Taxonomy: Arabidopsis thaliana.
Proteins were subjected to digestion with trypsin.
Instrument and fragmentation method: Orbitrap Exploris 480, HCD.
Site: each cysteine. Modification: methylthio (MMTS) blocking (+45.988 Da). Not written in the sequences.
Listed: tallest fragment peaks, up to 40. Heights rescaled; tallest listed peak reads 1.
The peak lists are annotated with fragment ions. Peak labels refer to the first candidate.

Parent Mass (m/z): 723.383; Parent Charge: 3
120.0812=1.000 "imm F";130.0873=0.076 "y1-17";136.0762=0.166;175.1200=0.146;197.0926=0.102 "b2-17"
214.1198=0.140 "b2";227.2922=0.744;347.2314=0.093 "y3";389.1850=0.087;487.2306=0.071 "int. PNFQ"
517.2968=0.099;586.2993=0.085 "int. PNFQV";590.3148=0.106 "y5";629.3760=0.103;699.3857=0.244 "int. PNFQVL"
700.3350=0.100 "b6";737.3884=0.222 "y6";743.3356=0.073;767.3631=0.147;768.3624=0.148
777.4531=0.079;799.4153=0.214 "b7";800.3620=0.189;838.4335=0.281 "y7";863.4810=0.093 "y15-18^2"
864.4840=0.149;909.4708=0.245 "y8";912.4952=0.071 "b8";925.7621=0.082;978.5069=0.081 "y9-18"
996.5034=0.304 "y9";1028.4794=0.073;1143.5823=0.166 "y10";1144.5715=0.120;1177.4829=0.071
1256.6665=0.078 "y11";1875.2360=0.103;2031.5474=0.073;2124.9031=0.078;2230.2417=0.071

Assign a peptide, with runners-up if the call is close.
1) VNPNFQVLLFSATFNETVK (prob. 99%)